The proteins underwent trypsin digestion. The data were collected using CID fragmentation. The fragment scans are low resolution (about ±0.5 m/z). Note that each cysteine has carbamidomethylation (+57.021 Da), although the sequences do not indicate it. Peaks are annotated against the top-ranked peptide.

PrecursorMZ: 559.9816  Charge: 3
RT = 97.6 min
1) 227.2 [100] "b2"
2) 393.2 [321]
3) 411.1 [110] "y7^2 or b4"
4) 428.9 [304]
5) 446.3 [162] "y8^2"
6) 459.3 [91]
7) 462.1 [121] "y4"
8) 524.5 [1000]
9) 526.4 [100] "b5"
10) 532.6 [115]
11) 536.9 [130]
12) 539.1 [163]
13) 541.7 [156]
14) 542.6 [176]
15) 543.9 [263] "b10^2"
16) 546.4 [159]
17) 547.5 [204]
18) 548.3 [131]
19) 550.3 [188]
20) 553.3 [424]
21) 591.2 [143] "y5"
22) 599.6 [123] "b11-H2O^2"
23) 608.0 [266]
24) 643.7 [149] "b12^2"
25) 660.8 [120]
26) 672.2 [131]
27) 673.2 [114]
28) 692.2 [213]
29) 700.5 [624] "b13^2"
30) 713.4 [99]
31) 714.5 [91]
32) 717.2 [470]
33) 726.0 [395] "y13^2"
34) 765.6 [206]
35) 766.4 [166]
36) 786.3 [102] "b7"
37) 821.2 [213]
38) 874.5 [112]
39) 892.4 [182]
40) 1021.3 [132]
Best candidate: ILLAN(+0.98)FLAQTEALMK via the M+1 peak
Probability correct: 55%
Close rivals: ILLANFLAQ(+0.98)TEALMK via the M+1 peak (prob. 30%)
Precursor neutral mass: 1676.923 Da (M+1 peak)